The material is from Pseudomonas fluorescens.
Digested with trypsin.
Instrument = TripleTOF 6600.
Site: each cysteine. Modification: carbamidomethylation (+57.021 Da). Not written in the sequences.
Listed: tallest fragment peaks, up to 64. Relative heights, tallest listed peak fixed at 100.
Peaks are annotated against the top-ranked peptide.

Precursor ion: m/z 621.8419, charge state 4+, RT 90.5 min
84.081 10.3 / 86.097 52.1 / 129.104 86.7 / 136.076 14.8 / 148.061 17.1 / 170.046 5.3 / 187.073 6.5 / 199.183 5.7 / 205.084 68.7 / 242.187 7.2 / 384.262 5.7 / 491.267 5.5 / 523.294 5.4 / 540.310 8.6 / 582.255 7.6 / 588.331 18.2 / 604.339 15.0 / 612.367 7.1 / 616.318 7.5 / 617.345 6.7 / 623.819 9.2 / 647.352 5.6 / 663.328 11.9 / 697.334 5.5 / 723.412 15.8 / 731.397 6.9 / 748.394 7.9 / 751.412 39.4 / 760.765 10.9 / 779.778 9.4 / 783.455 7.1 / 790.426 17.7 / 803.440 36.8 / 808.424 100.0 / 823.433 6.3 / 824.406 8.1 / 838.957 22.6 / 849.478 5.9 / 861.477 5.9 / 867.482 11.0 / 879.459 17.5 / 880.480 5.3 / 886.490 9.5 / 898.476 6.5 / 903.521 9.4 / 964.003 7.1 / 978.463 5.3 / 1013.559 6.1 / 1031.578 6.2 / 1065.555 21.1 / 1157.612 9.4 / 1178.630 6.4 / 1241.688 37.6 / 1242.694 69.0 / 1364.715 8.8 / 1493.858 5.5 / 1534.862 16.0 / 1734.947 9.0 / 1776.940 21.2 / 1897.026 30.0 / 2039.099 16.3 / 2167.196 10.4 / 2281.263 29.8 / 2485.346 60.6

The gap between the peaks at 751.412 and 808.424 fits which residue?
It works out to 57.012, which fits glycine (G) (residue mass 57.021).

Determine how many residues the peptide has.
It has 24 residues.

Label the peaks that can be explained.
immonium K-NH3 84.08 | immonium L/I 86.10 | immonium Y 136.08 | y(1) 148.06 | y(2)-H2O 187.07 | y(2) 205.08 | b(2) 242.19 | internal-KAAI 384.26 | b(5)-NH3 523.29 | b(5) 540.31 | internal-PSNPAD 582.26 | y(6) 588.33 | p-H2O 4+ 617.35 | y(22) 3+ 748.39 | y(7) 751.41 | b(22) 3+ 760.77 | b(23) 3+ 779.78 | y(8)-H2O 790.43 | b(15) 2+ 803.44 | y(8) 808.42 | b(8) 823.43 | b(16) 2+ 838.96 | b(17) 2+ 867.48 | y(9) 879.46 | y(17)-NH3 2+ 880.48 | y(19)-H2O 2+ 964.00 | b(10) 1065.56 | y(12) 1178.63 | b(14) 1534.86 | y(17) 1776.94 | b(18) 1897.03 | b(21) 2167.20

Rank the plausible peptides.
LKPSNPADLEKLLDAAGYKAAIGE (secure)

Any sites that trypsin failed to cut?
missed=2; after K11 and K19.

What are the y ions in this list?
y1, y2, y6, y7, y8, y9, y12, y17 and y22.